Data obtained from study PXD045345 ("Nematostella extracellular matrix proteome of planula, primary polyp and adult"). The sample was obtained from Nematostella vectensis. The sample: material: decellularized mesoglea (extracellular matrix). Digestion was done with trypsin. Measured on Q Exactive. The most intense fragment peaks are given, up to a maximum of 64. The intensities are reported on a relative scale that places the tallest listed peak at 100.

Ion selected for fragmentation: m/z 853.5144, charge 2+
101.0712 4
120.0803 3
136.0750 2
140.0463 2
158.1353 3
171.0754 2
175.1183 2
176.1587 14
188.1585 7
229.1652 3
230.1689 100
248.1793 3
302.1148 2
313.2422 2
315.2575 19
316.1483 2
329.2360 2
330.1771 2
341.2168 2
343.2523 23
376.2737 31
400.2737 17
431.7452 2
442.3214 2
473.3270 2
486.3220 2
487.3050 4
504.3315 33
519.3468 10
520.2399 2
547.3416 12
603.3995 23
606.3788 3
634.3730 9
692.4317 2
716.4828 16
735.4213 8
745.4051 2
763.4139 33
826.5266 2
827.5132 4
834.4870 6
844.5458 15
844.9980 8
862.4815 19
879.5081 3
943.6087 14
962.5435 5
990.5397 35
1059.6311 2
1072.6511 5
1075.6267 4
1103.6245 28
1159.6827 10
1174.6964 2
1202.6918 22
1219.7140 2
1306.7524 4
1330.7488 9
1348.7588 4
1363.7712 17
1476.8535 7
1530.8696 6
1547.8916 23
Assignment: (tmt)-IGFSEVQLVQK(tmt) (prob. 0.55) / (tmt)-LGFSEVQLVQK(tmt) (prob. 0.40)
Leucine and isoleucine cannot be told apart here.
Precursor neutral mass: 1705.014 Da
Fragment annotation (first sequence): 230.17 whole tag, 990.54 b7+, 763.41 b5+, 504.33 y2+, 376.27 y1+, 1103.62 b8+, 343.25 b1+, 603.40 y3+, 1202.69 b9+, 862.48 b6+, 315.26 a1+, 1363.77 y10+, 400.27 b2+, 716.48 y4+, 844.55 y5+, 943.61 y6+, 547.34 b3+, 519.35 a3+, 1159.68 y8+, 634.37 b4+, 1330.75 b10+, 845.00 precursor-NH3++, 735.42 a5+, 834.49 a6+, 1072.65 y7+, 962.54 a7+, 1075.63 a8+, 487.31 y2-NH3+, 101.07 imm Q, 827.51 y5-NH3+, 1306.75 y9+, 606.38 a4+, 120.08 imm F, 1174.70 a9+, 745.41 b5-H2O+, 486.32 y2-H2O+, 341.22 internal-VQL, 316.15 internal-SEV